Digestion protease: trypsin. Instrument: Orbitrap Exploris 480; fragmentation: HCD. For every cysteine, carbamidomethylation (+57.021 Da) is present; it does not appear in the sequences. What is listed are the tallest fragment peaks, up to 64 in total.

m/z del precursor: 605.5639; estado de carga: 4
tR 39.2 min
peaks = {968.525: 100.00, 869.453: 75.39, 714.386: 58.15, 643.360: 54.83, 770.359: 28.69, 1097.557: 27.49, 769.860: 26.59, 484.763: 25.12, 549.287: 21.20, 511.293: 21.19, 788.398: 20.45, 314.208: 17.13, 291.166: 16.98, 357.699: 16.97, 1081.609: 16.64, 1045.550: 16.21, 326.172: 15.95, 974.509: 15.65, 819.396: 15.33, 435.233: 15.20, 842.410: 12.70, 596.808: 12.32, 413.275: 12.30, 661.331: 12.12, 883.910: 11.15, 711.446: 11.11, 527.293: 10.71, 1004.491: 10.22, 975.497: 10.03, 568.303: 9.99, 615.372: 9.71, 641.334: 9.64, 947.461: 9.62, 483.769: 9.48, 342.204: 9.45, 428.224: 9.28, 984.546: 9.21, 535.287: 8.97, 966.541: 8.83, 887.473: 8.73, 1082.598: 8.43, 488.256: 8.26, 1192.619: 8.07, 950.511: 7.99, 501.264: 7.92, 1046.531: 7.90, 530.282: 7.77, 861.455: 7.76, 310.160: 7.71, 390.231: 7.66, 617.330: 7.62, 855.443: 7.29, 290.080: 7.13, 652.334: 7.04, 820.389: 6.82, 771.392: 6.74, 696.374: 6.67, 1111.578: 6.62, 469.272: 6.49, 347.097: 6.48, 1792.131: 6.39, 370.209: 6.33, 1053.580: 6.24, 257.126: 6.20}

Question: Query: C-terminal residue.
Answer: Lysine (K).

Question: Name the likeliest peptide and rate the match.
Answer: SIIVLGAGAVGCEFASVFNHVGSK
Probability: 0.99

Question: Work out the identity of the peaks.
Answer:
mz,ion
291.166,y3
390.231,y4
527.293,y5
641.334,y6
788.398,y7
887.473,y8
974.509,y9
1045.550,y10
1192.619,y11
596.808,y11++
661.331,y12++
769.860,y14++
819.396,y15++
947.461,y19++
314.208,b3
413.275,b4
711.446,b8
771.392,y7-NH3
869.453,y8-H2O
435.233,y8-H2O++
652.334,y12-H2O++
257.126,internal-GAGA
770.359,y14++ iso1

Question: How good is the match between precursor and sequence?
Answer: The m/z calculates to 605.5664, so the error is -4.2 ppm.